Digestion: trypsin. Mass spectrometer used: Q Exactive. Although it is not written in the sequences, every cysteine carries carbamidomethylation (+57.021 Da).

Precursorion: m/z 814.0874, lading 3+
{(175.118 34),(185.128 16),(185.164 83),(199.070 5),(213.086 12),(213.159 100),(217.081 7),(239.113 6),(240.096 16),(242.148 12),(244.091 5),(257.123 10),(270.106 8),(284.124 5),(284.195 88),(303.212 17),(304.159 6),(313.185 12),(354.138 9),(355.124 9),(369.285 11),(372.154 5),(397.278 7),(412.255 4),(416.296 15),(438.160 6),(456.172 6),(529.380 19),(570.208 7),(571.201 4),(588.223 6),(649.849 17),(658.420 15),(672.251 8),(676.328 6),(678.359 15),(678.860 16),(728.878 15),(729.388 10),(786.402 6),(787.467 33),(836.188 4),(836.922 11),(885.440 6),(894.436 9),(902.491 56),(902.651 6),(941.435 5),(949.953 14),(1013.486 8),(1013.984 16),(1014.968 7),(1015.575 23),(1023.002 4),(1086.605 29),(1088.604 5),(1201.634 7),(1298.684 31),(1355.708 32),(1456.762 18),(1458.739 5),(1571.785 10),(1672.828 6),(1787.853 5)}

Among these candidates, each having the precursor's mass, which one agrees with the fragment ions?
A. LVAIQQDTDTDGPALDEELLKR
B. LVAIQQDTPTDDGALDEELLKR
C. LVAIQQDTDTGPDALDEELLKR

C - LVAIQQDTDTGPDALDEELLKR.

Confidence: very strong
Assignments: 213.159 -> b2; 284.195 -> b3; 185.164 -> a2; 902.491 -> y7; 175.118 -> y1; 787.467 -> y6; 1355.708 -> y12; 1298.684 -> y11; 1086.605 -> y9; 1015.575 -> y8; 529.380 -> y4; 1456.762 -> y13; 649.849 -> y11 2+; 303.212 -> y2; 1013.984 -> y18-NH3 2+; 185.128 -> int. AI; 678.860 -> y12 2+ 13C; 416.296 -> y3; 658.420 -> y5; 678.359 -> y12 2+; 728.878 -> y13 2+; 949.953 -> y17-NH3 2+; 242.148 -> int. IQ; 313.185 -> int. AIQ; 213.086 -> int. PD; 369.285 -> a4; 836.922 -> y15 2+; 257.123 -> int. QQ; 1571.785 -> y14; 894.436 -> y16 2+; 1013.486 -> y18-H2O 2+; 270.106 -> int. GPD; 397.278 -> b4; 1201.634 -> y10; 217.081 -> int. DT; 1672.828 -> y15; 885.440 -> y16-H2O 2+; 786.402 -> y14 2+; 284.124 -> int. PDA; 1787.853 -> y16; 199.070 -> int. DT-H2O; 244.091 -> int. QD; 412.255 -> int. VAIQ